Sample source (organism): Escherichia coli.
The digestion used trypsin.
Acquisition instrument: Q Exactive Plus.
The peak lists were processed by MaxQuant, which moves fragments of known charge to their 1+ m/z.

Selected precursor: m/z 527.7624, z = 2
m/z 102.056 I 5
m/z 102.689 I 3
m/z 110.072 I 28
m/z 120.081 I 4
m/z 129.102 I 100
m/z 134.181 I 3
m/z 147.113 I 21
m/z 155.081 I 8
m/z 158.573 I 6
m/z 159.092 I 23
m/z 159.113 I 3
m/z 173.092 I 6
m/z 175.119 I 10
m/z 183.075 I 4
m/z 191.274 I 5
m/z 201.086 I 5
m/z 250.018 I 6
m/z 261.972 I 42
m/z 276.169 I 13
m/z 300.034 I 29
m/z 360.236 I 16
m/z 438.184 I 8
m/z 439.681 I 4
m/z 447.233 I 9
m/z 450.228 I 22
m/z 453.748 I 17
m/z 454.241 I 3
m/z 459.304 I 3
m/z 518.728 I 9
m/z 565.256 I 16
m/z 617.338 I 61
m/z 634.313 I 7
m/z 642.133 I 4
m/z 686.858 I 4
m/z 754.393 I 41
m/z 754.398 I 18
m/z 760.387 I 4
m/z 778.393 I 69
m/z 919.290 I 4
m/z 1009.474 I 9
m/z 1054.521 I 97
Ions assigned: 110.072 = imm. H, 159.092 = imm. W, 175.119 = y(1)+, 276.169 = y(2)+, 438.184 = b(4)+, 447.233 = y(4)+, 617.338 = y(6)+, 754.393 = y(7)+, 1054.521 = p+
Ranking:
#1 GGWHGLGNTR | near certain
Mods: none | Molecular formula: C45H67N17O13 | Protein: GTPase Obg (obg, Q8X9K7) | Taxon: Escherichia coli | Neutral mass: 1053.510 Da